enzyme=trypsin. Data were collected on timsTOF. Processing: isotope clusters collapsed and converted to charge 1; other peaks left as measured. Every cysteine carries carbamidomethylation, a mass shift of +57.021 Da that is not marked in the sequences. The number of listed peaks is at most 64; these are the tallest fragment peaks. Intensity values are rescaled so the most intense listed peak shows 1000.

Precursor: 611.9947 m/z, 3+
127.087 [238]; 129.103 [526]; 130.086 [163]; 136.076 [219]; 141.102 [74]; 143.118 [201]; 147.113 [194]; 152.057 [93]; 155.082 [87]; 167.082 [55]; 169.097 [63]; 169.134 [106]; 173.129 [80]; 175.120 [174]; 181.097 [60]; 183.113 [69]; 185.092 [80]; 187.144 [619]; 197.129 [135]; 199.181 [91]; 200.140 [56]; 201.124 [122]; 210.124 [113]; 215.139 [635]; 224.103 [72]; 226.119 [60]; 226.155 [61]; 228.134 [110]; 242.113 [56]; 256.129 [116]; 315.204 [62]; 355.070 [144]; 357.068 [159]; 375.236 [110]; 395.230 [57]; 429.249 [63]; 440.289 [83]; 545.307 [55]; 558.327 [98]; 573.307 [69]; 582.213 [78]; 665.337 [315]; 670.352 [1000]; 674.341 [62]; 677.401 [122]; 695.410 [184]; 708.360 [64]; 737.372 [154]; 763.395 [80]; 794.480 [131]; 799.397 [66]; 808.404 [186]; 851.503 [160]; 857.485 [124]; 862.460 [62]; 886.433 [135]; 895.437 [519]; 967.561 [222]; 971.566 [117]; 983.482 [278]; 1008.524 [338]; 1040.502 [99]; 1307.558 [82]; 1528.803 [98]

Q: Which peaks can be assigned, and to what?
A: y1 147.113, y4 429.249, y6 573.307, y7 670.352, y8 799.397, y9 886.433, y10 983.482, y11 1040.502, b2 226.155, b4 440.289, b7 695.410, b8 794.480, b9 851.503, y1-H2O 129.103, y1-NH3 130.086, b7-H2O 677.401, internal-GPS-H2O 224.103, internal-GPS 242.113, internal-PAS 256.129

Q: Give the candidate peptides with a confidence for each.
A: KPTLPASVGPSEPGSGPQK
Confidence: 0.99